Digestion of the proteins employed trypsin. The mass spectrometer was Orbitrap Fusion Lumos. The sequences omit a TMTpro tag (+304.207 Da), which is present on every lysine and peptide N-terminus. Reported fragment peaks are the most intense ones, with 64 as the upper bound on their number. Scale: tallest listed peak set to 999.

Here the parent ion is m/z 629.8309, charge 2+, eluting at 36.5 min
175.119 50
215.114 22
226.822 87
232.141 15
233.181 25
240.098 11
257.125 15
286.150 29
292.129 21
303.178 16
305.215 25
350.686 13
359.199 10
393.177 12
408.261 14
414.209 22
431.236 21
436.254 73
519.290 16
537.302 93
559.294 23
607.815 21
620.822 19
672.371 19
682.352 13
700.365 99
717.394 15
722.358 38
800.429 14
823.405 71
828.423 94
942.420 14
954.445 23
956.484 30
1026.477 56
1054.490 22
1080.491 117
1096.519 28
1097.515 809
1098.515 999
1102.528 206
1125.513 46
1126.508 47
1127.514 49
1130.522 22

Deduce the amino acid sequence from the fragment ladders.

The 2+ precursor ion, m/z 629.8309, has neutral mass 1257.647 Da.

y series read C-terminus first; origin at water plus a proton (19.018):
y1 175.119: +156.101 = R
y2 232.141: +57.022 = G
y3 303.178: +71.037 = A
y4 431.236: +128.058 = Q
y5 559.294: +128.058 = Q
y6 722.358: +163.064 = Y
y7 823.405: +101.047 = T
Delta (MH+ - last y): 435.25 = M with the terminal +304.21

b series, N-terminal end first, starting from the mass of a proton (1.007):
b1 436.254: +435.247 = M with the terminal +304.21
b2 537.302: +101.048 = T
b3 700.365: +163.063 = Y
b4 828.423: +128.058 = Q
b5 956.484: +128.061 = Q
Gap between the last b ion and the whole peptide (MH+, less water): 284.16 = a gap consistent with Q + R

The matching sequence is MTYQQAGR, which has a calculated mass of 1257.646 Da.

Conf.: confident
What each peak is: y1 = 175.12, y2-NH3 = 215.11, y2 = 232.14, int(QAG) = 257.13, y3-NH3 = 286.15, y3 = 303.18, intact tag = 305.22, int(TYQ) = 393.18, a1 = 408.26, y4-NH3 = 414.21, y4 = 431.24, b1 = 436.25, b2-H2O = 519.29, b2 = 537.30, y5 = 559.29, prec-H2O++ = 620.82, a3 = 672.37, b3-H2O = 682.35, b3 = 700.37, y6 = 722.36, a4 = 800.43, y7 = 823.41, b4 = 828.42, b5 = 956.48